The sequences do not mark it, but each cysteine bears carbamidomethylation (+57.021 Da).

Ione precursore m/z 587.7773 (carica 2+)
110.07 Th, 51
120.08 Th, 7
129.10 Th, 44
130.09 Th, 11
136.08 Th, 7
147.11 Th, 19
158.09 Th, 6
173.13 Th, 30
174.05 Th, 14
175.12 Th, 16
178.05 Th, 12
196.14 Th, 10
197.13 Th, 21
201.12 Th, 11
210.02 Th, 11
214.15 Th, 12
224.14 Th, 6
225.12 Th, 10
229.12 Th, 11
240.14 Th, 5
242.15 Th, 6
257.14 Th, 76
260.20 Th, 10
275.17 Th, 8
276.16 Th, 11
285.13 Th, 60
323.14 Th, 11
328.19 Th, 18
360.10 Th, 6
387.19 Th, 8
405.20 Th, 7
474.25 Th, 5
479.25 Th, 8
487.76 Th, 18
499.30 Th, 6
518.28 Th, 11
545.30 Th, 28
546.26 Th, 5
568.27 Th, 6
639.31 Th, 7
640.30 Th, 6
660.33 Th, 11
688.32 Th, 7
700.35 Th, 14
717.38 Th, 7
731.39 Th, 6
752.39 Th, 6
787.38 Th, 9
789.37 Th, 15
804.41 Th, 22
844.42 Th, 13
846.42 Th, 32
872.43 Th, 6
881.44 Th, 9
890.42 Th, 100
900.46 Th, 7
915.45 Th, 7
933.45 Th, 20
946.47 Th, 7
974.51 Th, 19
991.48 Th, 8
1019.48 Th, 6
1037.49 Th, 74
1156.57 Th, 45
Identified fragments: 175.12 = y1 +R; 545.30 = y4 +IQT(fo); 660.33 = y5 +D; 789.37 = y6 +E; 890.42 = y7 +T; 1037.49 = y8 +F; 285.13 = b2 +HF; 158.09 = y1-17; 1019.48 = y8-18; 257.14 = a2; 201.12 = int. DI-28; 214.15 = int. IQ-28; 229.12 = int. DI; 242.15 = int. IQ; 110.07 = Imm-H; 120.08 = Imm-F
Best match: HFTEDIQT(fo)R (0.85)
PTMs: formylation on T8
Chemical formula: C50H75N15O18
Precursor error: -1.2 ppm
Matched intensity: 45%
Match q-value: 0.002
Observed mass: 1173.540 Da
Order not fixed by the main ion series: I6-T8

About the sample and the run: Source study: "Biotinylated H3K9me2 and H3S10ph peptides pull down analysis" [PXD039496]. Origin (species): Mus musculus. Sample conditions: strain: EGFP-SSC cell line; material: spermatogonial stem cell lysate; treatment: H3K9me2 peptide bait; time: 48 h differentiation co-culture; extract: biotin-streptavidin peptide pull-down, on-bead digest. Protease for the digest: trypsin. For these measurements the instrument was Orbitrap Fusion Lumos. Fragment m/z values are singly charged equivalents where a charge could be assigned, and as recorded otherwise.